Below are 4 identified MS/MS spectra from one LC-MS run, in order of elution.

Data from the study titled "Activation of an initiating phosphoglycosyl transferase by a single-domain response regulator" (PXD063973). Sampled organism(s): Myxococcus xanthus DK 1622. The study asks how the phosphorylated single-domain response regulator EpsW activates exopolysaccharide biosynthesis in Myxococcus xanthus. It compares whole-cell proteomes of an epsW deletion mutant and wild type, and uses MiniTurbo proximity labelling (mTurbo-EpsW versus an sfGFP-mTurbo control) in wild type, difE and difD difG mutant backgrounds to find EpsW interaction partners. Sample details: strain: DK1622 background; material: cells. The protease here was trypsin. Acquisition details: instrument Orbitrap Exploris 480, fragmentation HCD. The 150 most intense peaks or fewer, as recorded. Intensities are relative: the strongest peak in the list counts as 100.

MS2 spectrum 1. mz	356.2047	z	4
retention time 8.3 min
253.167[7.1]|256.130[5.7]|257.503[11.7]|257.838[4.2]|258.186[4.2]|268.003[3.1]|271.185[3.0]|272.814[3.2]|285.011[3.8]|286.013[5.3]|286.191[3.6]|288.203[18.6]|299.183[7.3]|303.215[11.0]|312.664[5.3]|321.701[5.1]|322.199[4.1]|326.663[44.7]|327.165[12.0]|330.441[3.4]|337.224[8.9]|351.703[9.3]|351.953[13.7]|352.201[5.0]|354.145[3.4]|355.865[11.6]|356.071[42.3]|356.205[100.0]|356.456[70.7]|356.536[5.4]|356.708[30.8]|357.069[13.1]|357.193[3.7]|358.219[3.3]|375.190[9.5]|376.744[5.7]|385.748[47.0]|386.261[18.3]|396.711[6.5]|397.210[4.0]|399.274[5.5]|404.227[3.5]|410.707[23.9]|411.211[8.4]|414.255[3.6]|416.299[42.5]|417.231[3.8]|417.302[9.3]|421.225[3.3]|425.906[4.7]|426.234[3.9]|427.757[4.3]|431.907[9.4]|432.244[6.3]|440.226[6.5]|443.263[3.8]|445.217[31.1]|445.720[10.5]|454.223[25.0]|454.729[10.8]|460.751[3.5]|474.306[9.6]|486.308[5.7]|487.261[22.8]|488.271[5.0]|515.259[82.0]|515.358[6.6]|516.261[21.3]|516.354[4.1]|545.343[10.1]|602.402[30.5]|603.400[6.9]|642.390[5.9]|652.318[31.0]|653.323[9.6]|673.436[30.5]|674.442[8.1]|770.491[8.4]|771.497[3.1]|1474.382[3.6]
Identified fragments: 303.215 y2; 416.299 y3; 258.186 y4²⁺; 602.402 y5; 673.436 y6; 337.224 y6²⁺; 770.491 y7; 385.748 y7²⁺; 257.503 y7³⁺; 299.183 b3; 515.259 b5; 652.318 b6; 326.663 b6²⁺; 375.190 b7²⁺; 410.707 b8²⁺; 454.223 b9²⁺; 425.906 b12³⁺; 286.191 y2-NH3; 399.274 y3-NH3; 376.744 y7-H2O²⁺; 445.217 b9-H2O²⁺; 271.185 a3; 487.261 a5; 351.703 precursor-H2O⁴⁺; 351.953 precursor-NH3⁴⁺; 356.205 precursor⁴⁺; 256.130 PAS internal; 354.145 SEH internal; 257.838 y7³⁺ iso1; 327.165 b6²⁺ iso1; 352.201 precursor-NH3⁴⁺ iso1; 356.456 precursor⁴⁺ iso1; 356.708 precursor⁴⁺ iso2; 411.211 b8²⁺ iso1; 417.302 y3 iso1; 445.720 b9-H2O²⁺ iso1; 454.729 b9²⁺ iso1; 516.261 b5 iso1; 603.400 y5 iso1; 653.323 b6 iso1; 674.442 y6 iso1; 771.497 y7 iso1
Proposed peptides:
1) RAASEHPASVLRK: near certain, 99%
PTMs: none; Backbone bonds with an ion: 9 of 12; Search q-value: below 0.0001; Order not fixed by the main ion series: R1-A3, S4-E5

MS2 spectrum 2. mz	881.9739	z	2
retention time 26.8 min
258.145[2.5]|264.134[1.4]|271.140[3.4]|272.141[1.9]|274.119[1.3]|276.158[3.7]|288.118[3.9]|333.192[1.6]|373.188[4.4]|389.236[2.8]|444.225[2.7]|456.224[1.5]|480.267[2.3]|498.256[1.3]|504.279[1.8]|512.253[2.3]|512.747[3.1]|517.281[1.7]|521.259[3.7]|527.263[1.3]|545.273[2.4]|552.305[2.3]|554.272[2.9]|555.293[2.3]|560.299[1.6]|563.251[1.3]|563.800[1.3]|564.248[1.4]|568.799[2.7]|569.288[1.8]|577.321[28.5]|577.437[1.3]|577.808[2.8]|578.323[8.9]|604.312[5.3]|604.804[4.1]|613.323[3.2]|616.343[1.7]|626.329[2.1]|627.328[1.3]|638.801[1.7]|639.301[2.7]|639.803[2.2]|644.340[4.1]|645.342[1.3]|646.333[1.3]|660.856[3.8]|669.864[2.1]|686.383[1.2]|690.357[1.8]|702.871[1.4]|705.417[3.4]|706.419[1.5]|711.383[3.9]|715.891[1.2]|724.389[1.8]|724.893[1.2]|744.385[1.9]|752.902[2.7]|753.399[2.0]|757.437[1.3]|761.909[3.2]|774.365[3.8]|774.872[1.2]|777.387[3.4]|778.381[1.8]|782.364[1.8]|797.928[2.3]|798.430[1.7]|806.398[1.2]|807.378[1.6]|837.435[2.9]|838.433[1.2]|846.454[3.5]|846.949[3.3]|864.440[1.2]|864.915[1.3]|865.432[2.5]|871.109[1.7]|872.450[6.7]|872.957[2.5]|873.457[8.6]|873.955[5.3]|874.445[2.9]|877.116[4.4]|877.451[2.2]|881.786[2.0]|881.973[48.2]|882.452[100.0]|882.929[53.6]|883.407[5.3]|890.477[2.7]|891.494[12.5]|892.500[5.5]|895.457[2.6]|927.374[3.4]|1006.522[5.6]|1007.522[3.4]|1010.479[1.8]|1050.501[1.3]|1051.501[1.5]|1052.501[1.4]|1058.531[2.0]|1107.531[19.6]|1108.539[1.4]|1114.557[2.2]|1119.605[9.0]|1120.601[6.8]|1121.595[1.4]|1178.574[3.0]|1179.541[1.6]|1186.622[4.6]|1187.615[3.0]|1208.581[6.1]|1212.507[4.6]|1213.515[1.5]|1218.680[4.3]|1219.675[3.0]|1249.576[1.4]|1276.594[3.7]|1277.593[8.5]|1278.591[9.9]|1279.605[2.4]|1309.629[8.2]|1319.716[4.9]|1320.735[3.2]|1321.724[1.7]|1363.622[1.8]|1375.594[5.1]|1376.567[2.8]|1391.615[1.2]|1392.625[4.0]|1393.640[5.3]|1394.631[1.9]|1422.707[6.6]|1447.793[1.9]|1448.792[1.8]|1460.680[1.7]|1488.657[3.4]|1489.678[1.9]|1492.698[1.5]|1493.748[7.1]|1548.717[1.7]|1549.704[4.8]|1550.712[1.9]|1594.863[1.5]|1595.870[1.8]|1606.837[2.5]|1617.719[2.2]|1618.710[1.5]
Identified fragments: 480.267 y4; 577.321 y5; 705.417 y6; 891.494 y7; 1006.522 y8; 1119.605 y9; 1218.680 y10; 1319.716 y11; 1447.793 y12; 724.389 y12²⁺; 1594.863 y13; 797.928 y13²⁺; 846.454 y14²⁺; 444.225 b4; 545.273 b5; 644.340 b6; 872.450 b8; 1058.531 b9; 1186.622 b10; 527.263 b5-H2O; 626.329 b6-H2O; 616.343 a6; 873.457 precursor-NH3²⁺; 881.973 precursor²⁺; 373.188 PFQ internal; 686.383 PFQTVL internal; 578.323 y5 iso1; 627.328 b6-H2O iso1; 645.342 b6 iso1; 706.419 y6 iso1; 724.893 y12²⁺ iso1; 798.430 y13²⁺ iso1; 846.949 y14²⁺ iso1; 873.955 precursor-NH3²⁺ iso1; 892.500 y7 iso1; 1007.522 y8 iso1; 1120.601 y9 iso1; 1121.595 y9 iso2; 1187.615 b10 iso1; 1219.675 y10 iso1; 1448.792 y12 iso1; 1595.870 y13 iso1
Proposed peptides:
1) APFQTVLDWKPPHAR: near certain, 99%
PTMs: none; Backbone bonds with an ion: 11 of 14; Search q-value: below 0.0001; Order not fixed by the main ion series: P12-R15

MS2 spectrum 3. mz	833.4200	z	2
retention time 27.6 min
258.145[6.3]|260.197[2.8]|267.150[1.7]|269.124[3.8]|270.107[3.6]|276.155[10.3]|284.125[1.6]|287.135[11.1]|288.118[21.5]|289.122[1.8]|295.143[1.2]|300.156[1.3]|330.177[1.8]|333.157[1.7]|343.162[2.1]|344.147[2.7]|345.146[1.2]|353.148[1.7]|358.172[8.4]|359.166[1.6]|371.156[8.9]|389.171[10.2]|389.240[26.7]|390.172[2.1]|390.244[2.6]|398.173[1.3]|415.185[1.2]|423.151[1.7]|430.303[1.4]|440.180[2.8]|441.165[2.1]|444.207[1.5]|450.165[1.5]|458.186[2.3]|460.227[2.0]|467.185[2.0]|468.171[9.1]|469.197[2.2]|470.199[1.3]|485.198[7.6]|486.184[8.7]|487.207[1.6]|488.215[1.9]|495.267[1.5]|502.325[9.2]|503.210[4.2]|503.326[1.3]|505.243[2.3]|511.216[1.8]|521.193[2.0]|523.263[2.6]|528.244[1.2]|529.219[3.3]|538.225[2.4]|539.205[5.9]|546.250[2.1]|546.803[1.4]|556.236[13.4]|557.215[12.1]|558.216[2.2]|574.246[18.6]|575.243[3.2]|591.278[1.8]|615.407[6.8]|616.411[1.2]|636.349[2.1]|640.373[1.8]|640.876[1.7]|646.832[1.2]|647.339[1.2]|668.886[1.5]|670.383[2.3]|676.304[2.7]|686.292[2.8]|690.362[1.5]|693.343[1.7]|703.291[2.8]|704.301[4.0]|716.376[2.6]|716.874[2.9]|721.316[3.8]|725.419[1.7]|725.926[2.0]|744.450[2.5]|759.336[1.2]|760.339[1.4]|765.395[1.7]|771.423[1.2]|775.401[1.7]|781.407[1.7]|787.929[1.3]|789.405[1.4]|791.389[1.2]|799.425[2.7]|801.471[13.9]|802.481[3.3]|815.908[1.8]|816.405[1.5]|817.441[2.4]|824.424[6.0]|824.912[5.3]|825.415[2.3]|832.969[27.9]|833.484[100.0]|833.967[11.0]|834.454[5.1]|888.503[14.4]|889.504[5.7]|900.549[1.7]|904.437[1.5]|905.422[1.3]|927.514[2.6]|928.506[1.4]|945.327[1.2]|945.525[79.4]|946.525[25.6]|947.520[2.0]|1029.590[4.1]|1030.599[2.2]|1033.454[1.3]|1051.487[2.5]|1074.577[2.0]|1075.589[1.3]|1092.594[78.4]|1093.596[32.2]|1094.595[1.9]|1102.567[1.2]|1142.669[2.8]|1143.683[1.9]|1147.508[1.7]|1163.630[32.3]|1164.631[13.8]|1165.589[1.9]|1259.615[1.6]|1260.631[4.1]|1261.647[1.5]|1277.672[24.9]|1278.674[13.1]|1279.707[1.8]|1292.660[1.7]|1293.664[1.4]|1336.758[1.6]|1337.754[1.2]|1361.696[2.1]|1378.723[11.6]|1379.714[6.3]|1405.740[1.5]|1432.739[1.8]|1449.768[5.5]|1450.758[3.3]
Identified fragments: 276.155 y2; 389.240 y3; 502.325 y4; 615.407 y5; 744.450 y6; 801.471 y7; 888.503 y8; 945.525 y9; 1092.594 y10; 546.803 y10²⁺; 1163.630 y11; 1277.672 y12; 1378.723 y13; 1449.768 y14; 288.118 b3; 389.171 b4; 503.210 b5; 574.246 b6; 721.316 b7; 258.145 y2-H2O; 927.514 y9-H2O; 928.506 y9-NH3; 1074.577 y10-H2O; 1361.696 y13-NH3; 1432.739 y14-NH3; 716.376 y14-H2O²⁺; 716.874 y14-NH3²⁺; 270.107 b3-H2O; 371.156 b4-H2O; 485.198 b5-H2O; 486.184 b5-NH3; 556.236 b6-H2O; 557.215 b6-NH3; 546.250 a6; 824.912 precursor-NH3²⁺; 269.124 ATN-H2O internal; 287.135 ATN internal; 300.156 GEL internal; 333.157 NAF internal; 358.172 ATNA internal; 289.122 b3 iso1; 390.172 b4 iso1; 390.244 y3 iso1; 503.326 y4 iso1; 558.216 b6-NH3 iso1; 616.411 y5 iso1; 802.481 y7 iso1; 825.415 precursor-NH3²⁺ iso1; 889.504 y8 iso1; 946.525 y9 iso1; 947.520 y9 iso2; 1075.589 y10-H2O iso1; 1093.596 y10 iso1; 1094.595 y10 iso2; 1164.631 y11 iso1; 1278.674 y12 iso1
Proposed peptides:
1) SEATNAFGSGELILEK: near certain, 99%
PTMs: none; Backbone bonds with an ion: 13 of 15; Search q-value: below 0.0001; Order not fixed by the main ion series: S1-E2, E15-K16
Likely interfering peptide: TNIGHLESAAGIAGIIK/2 at m/z 832.97, with 260.197 y2; 430.303 y4; 523.263 b5; 636.349 b6; 900.549 y10; 1029.590 y11; 1292.660 b14; 1336.758 y14; 1405.740 b15

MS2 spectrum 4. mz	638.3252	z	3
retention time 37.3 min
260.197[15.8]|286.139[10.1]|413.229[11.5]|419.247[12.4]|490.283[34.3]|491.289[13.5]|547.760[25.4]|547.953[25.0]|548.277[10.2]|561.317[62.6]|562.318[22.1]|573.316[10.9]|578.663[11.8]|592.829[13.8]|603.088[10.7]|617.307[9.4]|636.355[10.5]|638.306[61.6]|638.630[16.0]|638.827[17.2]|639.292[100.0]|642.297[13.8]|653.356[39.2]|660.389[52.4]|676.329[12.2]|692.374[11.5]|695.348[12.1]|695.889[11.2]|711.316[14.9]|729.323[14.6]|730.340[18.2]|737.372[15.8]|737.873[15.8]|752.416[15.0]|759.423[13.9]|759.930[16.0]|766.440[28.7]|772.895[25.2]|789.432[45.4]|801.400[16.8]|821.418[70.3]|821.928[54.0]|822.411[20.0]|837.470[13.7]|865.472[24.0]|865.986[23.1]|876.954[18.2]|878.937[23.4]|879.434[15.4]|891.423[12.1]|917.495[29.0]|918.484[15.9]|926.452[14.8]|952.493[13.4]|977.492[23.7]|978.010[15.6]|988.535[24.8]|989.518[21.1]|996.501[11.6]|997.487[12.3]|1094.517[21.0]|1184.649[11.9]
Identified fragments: 419.247 y3; 490.283 y4; 561.317 y5; 660.389 y6; 789.432 y7; 917.495 y8; 988.535 y9; 1184.649 y11; 592.829 y11²⁺; 636.355 y12²⁺; 642.297 b7; 729.323 b8; 996.501 b11; 711.316 b8-H2O; 491.289 y4 iso1; 562.318 y5 iso1
Proposed peptides:
1) MVAAGPDSPVAQEVAALMR: near certain, 99%
PTMs: none; Backbone bonds with an ion: 9 of 18; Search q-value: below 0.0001; Order not fixed by the main ion series: M1-D7, P9-V10, L17-R19